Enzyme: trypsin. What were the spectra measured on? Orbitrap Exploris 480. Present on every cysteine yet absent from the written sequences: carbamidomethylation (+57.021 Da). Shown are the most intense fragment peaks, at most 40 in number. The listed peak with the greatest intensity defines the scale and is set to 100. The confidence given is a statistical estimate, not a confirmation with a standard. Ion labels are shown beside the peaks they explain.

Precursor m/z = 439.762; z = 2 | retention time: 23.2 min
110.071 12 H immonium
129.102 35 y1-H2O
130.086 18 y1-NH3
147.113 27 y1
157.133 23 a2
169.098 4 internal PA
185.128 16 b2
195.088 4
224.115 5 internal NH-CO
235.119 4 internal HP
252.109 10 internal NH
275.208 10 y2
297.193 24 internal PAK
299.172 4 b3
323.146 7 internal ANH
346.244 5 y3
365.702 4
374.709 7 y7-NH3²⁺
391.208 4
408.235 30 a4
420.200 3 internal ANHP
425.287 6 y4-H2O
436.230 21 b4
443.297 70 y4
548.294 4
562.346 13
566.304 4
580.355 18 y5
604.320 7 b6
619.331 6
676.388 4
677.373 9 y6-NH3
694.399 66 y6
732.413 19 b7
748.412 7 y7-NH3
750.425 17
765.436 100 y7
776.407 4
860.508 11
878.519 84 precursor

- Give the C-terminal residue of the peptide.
  It is lysine (K).

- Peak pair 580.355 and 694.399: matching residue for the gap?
  Gap 114.044: asparagine (N), residue mass 114.043.

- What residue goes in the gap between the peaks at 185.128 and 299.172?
  Gap of 114.044 observed, consistent with residue mass 114.043 for asparagine (N).

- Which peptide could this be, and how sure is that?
  LANHPAKK
Confidence: secure

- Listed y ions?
  y1, y2, y3, y4, y5, y6 and y7.

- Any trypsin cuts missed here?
  Missed sites: 1, after K7.

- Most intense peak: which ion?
  m/z 765.436 is identified as y7, representing the last 7 residues (ANHPAKK), charge 1+.

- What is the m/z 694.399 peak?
  The peak at m/z 694.399 comes from y6, that is, the last 6 residues (NHPAKK), charge 1+.